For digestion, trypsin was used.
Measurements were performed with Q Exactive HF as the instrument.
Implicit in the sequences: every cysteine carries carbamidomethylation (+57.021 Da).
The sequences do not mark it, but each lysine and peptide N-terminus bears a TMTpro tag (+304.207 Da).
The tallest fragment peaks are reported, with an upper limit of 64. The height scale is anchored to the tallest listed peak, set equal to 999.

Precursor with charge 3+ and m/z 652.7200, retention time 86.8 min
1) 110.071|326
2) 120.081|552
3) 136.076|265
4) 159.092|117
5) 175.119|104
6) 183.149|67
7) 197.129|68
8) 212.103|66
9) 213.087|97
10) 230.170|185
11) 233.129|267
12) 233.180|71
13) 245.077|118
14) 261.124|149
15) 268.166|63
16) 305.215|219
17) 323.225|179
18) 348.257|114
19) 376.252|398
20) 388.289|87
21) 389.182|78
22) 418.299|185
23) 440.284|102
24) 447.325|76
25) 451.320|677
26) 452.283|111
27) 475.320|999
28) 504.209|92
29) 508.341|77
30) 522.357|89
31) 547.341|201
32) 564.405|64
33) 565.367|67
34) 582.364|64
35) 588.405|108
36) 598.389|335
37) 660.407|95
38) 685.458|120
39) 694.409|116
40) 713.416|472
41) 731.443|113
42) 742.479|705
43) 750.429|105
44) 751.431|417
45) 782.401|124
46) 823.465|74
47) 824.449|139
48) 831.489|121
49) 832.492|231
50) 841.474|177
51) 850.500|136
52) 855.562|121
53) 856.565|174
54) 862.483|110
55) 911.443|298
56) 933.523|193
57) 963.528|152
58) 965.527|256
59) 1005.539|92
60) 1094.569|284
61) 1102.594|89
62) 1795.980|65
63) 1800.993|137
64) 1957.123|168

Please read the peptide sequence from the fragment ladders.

The precursor sits at m/z 652.7200 with charge 3+, so the neutral mass is 1955.138 Da.

Reading the y ions from the C-terminus, with water plus a proton (19.018) as the start:
y1 451.320: +432.302 = K(+304.21)
y2 598.389: +147.069 = F
y3 713.416: +115.027 = D
y4 841.474: +128.058 = Q
Step from the last y ion to MH+: 1114.67 = a gap of unknown composition

b ladder (N-terminus first), start = proton (1.007):
b1 376.252: +375.245 = A with the terminal +304.21
b2 475.320: +99.068 = V
b4 685.458: +210.138 = maybe L/I + P; order not shown
b5 742.479: +57.021 = G
b6 855.562: +113.083 = L/I

Between the cleavages of b 855.562 and y 841.474, by the precursor mass: 260.12 = maybe L/I + M(+15.99), or P + Y; order not shown

From these steps alone: AV[210.138]GL[260.12]QDFK. L stands for leucine or isoleucine, which have the same mass.

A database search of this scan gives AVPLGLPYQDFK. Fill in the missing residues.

210.138 = PL (calculated 210.137)
260.12 = PY (calculated 260.116)
Calculated mass 1955.138 Da; observed 1955.138 Da.

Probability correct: 99%
Ions assigned:
- b(2), 475.32
- b(5), 742.48
- y(1), 451.32
- immonium F, 120.08
- y(3), 713.42
- b(1), 376.25
- y(2), 598.39
- internal-PY-CO, 233.13
- immonium Y, 136.08
- tag ion, 305.22
- y(4), 841.47
- internal-PY, 261.12
- y(4)-NH3, 824.45
- b(6), 855.56
- b(4), 685.46
- a(1), 348.26
- internal-PYQD, 504.21
- internal-PYQ, 389.18
- a(2), 447.33
- y(4)-H2O, 823.47
- internal-VP, 197.13
- internal-PLG, 268.17